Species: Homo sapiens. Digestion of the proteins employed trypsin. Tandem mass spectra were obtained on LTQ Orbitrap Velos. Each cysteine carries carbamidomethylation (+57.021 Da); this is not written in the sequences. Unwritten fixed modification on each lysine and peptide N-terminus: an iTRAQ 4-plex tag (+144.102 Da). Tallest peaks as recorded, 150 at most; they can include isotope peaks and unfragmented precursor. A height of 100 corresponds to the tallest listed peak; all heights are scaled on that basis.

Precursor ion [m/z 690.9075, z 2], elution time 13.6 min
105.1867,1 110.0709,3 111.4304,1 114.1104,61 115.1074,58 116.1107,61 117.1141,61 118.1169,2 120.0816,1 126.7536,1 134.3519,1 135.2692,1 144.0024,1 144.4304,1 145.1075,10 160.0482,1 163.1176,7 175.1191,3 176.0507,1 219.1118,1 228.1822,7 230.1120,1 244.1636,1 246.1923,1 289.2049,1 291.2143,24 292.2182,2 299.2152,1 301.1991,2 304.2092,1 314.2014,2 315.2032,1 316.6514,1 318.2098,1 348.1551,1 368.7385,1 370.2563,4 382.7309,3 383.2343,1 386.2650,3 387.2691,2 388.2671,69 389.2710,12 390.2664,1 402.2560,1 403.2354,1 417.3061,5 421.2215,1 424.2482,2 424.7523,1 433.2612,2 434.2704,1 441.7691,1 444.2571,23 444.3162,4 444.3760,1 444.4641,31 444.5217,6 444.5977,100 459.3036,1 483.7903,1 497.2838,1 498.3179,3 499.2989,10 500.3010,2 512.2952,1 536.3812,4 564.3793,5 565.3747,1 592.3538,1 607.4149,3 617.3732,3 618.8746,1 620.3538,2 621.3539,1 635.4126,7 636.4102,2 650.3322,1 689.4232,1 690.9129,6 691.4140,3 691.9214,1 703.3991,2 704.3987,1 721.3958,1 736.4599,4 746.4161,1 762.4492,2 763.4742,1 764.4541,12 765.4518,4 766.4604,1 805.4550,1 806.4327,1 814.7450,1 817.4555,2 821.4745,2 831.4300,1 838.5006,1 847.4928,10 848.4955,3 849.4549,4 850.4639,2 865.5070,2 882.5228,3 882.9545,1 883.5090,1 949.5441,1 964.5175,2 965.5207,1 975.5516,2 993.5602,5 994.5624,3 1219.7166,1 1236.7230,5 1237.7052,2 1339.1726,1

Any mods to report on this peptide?
The answer is no.

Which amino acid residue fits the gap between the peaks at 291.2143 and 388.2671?
With a residue mass of 97.0528, proline (P) matches the gap of 97.0528.

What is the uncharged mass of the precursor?
The m/z less the proton mass (1.00728), all multiplied by 2, is 1379.800 Da.

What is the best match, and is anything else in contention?
1) KFAETQPK	90%

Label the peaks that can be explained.
reporter ion 114.11, reporter ion 115.11, reporter ion 116.11, reporter ion 117.11, reporter ion iso1 118.12, imm(F) 120.08, cleaved tag 145.11, int(FA) 219.11, int(TQ) 230.11, y1 291.21, y1 iso1 292.22, int(FAE) 348.16, y2-18 370.26, b4^2+ 382.73, b4^2+ iso1 383.23, y2 388.27, y2 iso1 389.27, b1 417.31, b5-18^2+ 424.25, b5-18^2+ iso1 424.75, b6^2+ 497.28, y3-18 498.32, y3-17 499.30, y3-17 iso1 500.30, a2 536.38, b2 564.38, a3 607.41, y4 617.37, b3 635.41, b3 iso1 636.41, prec^2+ 690.91, prec^2+ iso1 691.41, prec^2+ iso2 691.92, a4 736.46, y5 746.42, b4 764.45, b4 iso1 765.45, b4 iso2 766.46, y6 817.46, b5-18 847.49, b5-18 iso1 848.50, b5 865.51, y7 964.52, y7 iso1 965.52, b6-18 975.55, b6 993.56, b6 iso1 994.56